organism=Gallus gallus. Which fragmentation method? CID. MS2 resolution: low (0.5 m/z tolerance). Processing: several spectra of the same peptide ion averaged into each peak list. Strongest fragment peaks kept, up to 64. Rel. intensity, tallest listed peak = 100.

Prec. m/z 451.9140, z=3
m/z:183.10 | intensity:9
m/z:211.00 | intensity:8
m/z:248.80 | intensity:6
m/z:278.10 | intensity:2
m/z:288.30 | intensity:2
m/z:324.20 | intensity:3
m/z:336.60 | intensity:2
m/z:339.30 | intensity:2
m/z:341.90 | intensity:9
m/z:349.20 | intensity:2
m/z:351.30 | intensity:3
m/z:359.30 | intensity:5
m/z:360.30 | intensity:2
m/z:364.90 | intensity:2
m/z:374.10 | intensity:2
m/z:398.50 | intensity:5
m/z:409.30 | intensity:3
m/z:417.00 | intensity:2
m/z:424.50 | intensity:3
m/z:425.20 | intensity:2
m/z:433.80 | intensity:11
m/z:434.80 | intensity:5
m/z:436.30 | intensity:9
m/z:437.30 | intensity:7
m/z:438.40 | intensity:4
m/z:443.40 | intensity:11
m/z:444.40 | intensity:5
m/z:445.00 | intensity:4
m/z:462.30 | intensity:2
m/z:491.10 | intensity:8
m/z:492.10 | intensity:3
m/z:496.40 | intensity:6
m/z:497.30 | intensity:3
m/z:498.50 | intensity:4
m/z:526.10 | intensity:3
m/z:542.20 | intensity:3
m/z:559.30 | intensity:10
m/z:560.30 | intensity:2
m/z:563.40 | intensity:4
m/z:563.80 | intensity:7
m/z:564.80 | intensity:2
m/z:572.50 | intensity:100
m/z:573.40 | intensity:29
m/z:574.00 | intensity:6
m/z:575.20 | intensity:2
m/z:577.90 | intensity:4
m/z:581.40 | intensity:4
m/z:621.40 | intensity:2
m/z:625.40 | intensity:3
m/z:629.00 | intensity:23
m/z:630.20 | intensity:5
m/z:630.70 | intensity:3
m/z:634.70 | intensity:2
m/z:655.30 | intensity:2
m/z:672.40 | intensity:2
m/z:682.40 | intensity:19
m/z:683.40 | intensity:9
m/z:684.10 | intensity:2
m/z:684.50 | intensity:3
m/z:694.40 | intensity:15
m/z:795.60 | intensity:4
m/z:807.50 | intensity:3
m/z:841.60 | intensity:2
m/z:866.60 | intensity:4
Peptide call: PLYNAIGEHALR
Certainty: confident
Mods: none
Chemical formula: C61H96N18O17
Bonds covered: 10 of 11
Protein: Vitellogenin-1 (VTG1, P87498)
Location: 1015-1026
Order taken from the database: L11-R12
Peak labels: 572.50 y10^2, 629.00 y11^2, 682.40 y6, 433.80 y8^2, 559.30 b5, 183.10 a2, 341.90 y6^2, 683.40 y6 iso1, 491.10 y9^2, 496.40 y4, 359.30 y3, 795.60 y7, 866.60 y8, 625.40 y5, 497.30 y4 iso1, 672.40 b6, 560.30 b5 iso1, 288.30 y2, 360.30 y3 iso1